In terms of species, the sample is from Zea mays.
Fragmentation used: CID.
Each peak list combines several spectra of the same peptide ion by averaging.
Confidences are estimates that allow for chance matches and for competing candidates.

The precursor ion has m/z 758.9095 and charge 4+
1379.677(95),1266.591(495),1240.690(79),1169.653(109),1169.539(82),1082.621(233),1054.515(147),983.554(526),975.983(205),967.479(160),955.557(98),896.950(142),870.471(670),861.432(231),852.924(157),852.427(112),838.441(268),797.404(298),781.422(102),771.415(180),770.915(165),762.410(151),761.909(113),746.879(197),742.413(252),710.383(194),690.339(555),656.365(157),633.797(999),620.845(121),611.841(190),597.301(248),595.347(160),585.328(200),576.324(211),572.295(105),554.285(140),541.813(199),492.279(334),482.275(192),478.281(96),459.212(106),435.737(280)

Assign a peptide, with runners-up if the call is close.
1. VERPLFQLVSAAQTILPDSEGAIDGHLR: 0.99

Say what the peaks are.
435.737 is b7^2, 492.279 is b8^2, 541.813 is b9^2, 576.324 is b10-H2O^2, 585.328 is b10^2, 595.347 is b5, 597.301 is y5, 611.841 is b11-H2O^2, 620.845 is b11^2, 633.797 is y12^2, 656.365 is b12^2, 690.339 is y13^2, 710.383 is y6, 742.413 is b6, 746.879 is y14^2, 761.909 is b14-H2O^2, 762.410 is b14-NH3^2, 770.915 is b14^2, 771.415 is b14^2 13C, 781.422 is y7, 797.404 is y15^2, 838.441 is y8, 852.427 is y16-H2O^2, 852.924 is y16-NH3^2, 861.432 is y16^2, 870.471 is b7, 896.950 is y17^2, 955.557 is a8, 967.479 is y9, 975.983 is y19^2, 983.554 is b8, 1054.515 is y10, 1082.621 is b9, 1169.539 is y11, 1169.653 is b10, 1240.690 is b11, 1266.591 is y12, 1379.677 is y13

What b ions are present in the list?
b5, b6, b7, b8, b9, b10, b11, b12 and b14.